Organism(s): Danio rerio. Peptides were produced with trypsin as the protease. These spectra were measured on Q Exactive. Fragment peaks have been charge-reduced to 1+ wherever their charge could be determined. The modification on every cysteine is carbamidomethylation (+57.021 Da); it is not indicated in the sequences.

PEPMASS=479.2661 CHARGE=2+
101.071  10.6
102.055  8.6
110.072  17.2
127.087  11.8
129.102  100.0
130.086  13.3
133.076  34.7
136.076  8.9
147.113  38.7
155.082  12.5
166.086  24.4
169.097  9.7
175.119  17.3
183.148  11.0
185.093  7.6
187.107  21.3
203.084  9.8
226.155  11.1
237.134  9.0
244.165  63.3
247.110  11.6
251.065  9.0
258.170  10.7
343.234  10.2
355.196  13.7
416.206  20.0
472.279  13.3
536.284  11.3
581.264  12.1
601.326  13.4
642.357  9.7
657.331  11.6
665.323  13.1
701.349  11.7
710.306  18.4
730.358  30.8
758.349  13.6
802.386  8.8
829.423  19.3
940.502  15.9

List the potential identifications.
KVEEVEPK (0.99)

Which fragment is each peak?
129.102,y1-H2O
244.165,y2
147.113,y1
730.358,y6
829.423,y7
355.196,y3-H2O
601.326,y5
130.086,y1-NH3
472.279,y4
226.155,y2-H2O
102.055,E immonium

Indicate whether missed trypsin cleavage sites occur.
Missed after K1; count 1.

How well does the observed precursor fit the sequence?
From the calculated m/z, 479.2662, an error of -0.2 ppm follows.